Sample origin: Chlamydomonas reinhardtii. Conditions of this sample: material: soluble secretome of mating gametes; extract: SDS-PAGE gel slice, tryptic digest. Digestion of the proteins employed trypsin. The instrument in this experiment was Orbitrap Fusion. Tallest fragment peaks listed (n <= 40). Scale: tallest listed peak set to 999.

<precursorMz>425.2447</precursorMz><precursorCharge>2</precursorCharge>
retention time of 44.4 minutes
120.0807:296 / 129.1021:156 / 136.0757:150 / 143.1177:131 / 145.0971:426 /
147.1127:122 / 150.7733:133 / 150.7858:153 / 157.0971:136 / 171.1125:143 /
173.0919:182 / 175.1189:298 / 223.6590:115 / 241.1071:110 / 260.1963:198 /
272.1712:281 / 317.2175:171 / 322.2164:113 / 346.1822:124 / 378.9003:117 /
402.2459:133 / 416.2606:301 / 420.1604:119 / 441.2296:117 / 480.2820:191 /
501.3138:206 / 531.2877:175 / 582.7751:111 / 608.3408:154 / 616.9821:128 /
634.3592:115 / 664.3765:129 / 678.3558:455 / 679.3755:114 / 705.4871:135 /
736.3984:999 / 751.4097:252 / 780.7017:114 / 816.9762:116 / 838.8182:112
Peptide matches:
1. LGAQYGLK 99%
Modifications: none
Elemental formula: C39H64N10O11
Theoretical neutral mass: 848.4756 Da
Mass error: -0.9 ppm
Backbone bonds with an ion: 7 of 7
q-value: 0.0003
Protein match: FAD synthase (CHLRE_13g607600v5, A0A2K3D1K2)
Position in protein: 326-333
Species: Chlamydomonas reinhardtii
Peaks accounted for: 736.3984: y7+ | 260.1963: y2+ | 480.2820: y4+ | 317.2175: y3+ | 129.1021: y1-H2O+ | 608.3408: y5+ | 136.0757: immonium Y | 171.1125: b2+ | 143.1177: a2+ | 147.1127: y1+ | 679.3755: y6+